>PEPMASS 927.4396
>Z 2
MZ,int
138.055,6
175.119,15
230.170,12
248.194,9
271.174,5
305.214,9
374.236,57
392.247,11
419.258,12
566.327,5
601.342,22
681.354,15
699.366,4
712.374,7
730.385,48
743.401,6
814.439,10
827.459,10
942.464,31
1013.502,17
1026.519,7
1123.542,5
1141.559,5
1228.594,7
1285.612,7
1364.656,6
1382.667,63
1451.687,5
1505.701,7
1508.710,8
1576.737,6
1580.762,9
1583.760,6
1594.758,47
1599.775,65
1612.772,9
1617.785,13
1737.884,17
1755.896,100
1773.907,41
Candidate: [TMTpro]-S[Phospho]PGSQAPDEGAGGALR
ID confidence: secure, 99%
Modifications: a TMTpro tag on the N-terminus and phosphorylation on S1 | Matched intensity: 36% | Cleavages seen: 9 of 15 | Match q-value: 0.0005 | Observed mass: 1852.865 Da | Order not fixed by the main ion series: P7-D8, G10-L15
Ions assigned:
175.119	y1
601.342	y7
730.385	y8
942.464	y10
1013.502	y11
1141.559	y12
1228.594	y13
1285.612	y14
1382.667	y15
271.174	y2-NH3
712.374	y8-H2O
1123.542	y12-H2O
1364.656	y15-H2O
743.401	b5-H3PO4
814.439	b6-H3PO4
1026.519	b8-H3PO4
305.214	cleaved tag

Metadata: Sample species: Homo sapiens. Sample conditions: material: left ventricular myocardium. Enzyme used for proteolysis: trypsin. These spectra were measured on Q Exactive HF-X. Peaks come from MaxQuant's processed lists, in which most multiply charged fragments are given as 1+.